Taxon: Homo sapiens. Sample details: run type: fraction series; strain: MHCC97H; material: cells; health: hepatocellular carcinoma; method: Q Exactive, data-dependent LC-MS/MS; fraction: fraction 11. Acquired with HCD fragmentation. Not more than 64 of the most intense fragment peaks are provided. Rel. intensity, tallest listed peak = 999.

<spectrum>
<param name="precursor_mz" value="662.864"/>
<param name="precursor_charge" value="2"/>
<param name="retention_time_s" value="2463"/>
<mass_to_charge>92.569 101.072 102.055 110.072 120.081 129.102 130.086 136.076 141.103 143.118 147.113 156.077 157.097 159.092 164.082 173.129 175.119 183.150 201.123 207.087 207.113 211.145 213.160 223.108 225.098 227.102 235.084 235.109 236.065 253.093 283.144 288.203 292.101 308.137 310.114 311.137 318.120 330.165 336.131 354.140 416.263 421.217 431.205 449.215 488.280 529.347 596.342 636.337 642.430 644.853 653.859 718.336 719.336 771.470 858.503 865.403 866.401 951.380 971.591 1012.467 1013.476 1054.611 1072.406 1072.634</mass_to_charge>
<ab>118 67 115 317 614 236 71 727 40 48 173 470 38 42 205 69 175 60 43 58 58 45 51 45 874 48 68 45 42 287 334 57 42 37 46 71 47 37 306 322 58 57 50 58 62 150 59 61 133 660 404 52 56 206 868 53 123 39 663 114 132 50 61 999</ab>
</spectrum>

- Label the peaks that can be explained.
  175.119 y1, 288.203 y2, 416.263 y3, 529.347 y4, 642.430 y5, 771.470 y6, 858.503 y7, 971.591 y8, 1072.634 y9, 253.093 b2, 354.140 b3, 596.342 y10-H2O++, 235.084 b2-H2O, 236.065 b2-NH3, 336.131 b3-H2O, 449.215 b4-H2O, 225.098 a2, 653.859 p-H2O++, 173.129 int(LS-CO), 201.123 int(LS), 330.165 int(LSE), 101.072 imm. Q, 102.055 imm. E, 110.072 imm. H

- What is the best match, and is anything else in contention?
  #1 N[Deamidated]HTLSELLQLR (confident, 99%)